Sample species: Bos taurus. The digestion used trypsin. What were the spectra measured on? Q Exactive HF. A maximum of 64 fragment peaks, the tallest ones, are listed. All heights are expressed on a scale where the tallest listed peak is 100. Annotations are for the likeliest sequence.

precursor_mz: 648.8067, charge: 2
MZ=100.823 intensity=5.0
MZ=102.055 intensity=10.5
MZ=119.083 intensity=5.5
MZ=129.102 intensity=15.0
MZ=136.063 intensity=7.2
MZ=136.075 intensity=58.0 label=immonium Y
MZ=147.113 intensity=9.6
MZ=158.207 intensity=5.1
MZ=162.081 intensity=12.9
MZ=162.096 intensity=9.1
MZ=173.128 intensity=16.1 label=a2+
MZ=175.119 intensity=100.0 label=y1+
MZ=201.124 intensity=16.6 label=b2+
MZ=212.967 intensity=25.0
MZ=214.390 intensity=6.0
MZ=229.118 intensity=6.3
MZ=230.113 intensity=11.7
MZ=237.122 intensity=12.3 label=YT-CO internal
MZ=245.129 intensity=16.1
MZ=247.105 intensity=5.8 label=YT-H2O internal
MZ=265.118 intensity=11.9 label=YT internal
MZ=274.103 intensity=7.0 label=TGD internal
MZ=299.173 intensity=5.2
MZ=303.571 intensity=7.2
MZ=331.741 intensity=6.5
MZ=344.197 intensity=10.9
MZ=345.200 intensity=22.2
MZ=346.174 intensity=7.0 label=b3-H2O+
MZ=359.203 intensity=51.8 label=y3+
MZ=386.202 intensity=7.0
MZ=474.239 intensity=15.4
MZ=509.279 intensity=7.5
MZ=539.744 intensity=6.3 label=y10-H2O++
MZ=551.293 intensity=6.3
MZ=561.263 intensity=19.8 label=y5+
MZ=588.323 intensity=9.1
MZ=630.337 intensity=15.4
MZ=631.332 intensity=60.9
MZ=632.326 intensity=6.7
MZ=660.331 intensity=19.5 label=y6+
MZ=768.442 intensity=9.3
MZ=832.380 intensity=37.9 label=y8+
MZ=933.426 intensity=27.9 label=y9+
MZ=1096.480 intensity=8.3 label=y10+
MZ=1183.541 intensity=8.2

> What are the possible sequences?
{"ISYTGDVSDPSR": "secure"}

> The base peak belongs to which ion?
The ion y1+ gives the peak at m/z 175.119; it corresponds to the last residue (R), charge 1+.

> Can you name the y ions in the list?
y1, y3, y5, y6, y8, y9 and y10.

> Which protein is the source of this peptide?
Pyruvate carboxylase, mitochondrial (PC, Q29RK2), residues 704 to 715.